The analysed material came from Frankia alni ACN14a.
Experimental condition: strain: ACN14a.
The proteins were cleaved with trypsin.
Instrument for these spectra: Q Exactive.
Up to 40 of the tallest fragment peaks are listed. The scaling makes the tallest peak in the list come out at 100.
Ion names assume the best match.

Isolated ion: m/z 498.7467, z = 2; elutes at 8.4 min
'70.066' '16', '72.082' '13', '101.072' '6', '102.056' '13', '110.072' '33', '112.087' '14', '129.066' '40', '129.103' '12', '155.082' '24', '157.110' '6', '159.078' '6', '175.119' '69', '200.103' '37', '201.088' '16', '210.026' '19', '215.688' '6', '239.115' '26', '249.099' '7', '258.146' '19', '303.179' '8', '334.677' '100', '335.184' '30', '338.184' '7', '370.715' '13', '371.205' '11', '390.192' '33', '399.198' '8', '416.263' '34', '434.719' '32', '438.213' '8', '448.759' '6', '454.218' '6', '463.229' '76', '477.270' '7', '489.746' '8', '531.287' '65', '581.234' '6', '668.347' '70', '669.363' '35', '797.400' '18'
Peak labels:
- y1 +R, 175.119
- y2 +Q, 303.179
- y3 +L, 416.263
- y4 +D, 531.287
- y5 +H, 668.347
- y5^2+, 334.677
- y6^2+ +E, 399.198
- y7^2+ +A, 434.719
- y8^2+ +G, 463.229
- b2 +AG, 129.066
- b3 +A, 200.103
- b6 +EHD, 581.234
- y1-H2O, 157.110
- y6-H2O^2+, 390.192
- y8-H2O^2+, 454.218
- a2, 101.072
- parent-H2O^2+, 489.746
- internal-AE, 201.088
- E immonium, 102.056
- H immonium, 110.072
- R-NH3 immonium, 112.087
Top hit: AGAEHDLQR [high, 99%]
Formula: C40H65N15O15
Calculated monoisotopic mass: 995.4785 Da
Mass error: +0.4 ppm
Matched intensity: 71%
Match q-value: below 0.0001
From protein: Coproporphyrinogen III oxidase (hemG, Q0RNY4)
Taxon: Frankia alni